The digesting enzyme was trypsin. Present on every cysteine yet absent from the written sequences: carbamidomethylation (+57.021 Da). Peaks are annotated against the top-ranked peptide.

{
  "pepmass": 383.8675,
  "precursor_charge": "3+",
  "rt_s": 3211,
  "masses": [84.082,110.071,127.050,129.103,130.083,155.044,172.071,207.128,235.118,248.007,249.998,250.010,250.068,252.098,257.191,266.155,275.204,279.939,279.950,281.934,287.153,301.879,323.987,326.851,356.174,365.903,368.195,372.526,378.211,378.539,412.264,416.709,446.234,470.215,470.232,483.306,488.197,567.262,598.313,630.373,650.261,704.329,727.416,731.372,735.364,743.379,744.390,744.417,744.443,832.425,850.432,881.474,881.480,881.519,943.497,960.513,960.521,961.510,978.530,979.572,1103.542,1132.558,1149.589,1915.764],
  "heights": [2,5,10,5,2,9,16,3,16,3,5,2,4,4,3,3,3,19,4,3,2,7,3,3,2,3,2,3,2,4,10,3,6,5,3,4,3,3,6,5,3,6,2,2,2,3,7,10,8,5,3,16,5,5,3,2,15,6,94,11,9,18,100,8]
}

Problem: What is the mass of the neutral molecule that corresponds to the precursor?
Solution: Take the m/z, subtract 1.00728, multiply what remains by 3, and you get 1148.581 Da.

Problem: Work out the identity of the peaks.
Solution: precursor = 1149.589 | y8 = 978.530 | b2 = 172.071 | y7 = 881.474 | y3 = 412.264 | y6 = 744.417 | b2-NH3 = 155.044 | y8-NH3 = 961.510 | int PHNFAH = 704.329 | y5 = 630.373 | Imm-H = 110.071 | int HNFA = 470.215 | y1-H2O = 129.103 | y4 = 483.306 | b3-NH3 = 252.098 | y2 = 275.204 | b6-NH3 = 650.261 | Imm-K-NH3 = 84.082 | int FAH = 356.174

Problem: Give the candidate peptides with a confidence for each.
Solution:
1. GNPHNFAHKK | firm

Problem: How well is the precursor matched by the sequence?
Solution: Taking 383.8686 as the calculated m/z, the error equals -2.8 ppm.

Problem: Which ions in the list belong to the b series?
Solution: b2.